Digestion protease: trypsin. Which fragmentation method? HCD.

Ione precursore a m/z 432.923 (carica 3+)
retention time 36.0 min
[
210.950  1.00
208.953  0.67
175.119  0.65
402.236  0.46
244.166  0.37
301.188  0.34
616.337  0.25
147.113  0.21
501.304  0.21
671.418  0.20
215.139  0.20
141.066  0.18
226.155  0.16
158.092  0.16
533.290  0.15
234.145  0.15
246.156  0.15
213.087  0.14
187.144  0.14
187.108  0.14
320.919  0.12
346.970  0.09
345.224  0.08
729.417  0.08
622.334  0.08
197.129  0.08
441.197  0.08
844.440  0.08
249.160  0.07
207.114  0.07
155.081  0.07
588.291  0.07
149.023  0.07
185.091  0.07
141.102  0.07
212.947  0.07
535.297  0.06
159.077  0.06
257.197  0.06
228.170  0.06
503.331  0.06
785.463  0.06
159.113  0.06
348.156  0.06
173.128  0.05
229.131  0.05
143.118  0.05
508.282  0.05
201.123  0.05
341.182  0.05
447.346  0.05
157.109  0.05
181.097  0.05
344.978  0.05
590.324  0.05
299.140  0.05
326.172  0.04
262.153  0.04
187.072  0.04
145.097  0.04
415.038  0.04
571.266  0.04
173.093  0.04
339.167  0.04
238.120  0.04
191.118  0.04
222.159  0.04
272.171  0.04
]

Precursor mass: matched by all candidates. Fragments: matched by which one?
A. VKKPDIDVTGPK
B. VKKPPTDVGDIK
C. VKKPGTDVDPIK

Answer: A (VKKPDIDVTGPK).

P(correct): 0.99
Matched peaks: y1 at 147.11, y2 at 244.17, y3 at 301.19, y4 at 402.24, y5 at 501.30, y6 at 616.34, y7 at 729.42, y8 at 844.44, y10++ at 535.30, b2 at 228.17, y2-H2O at 226.16, internal PDI at 326.17, internal KPD at 341.18, internal PDID at 441.20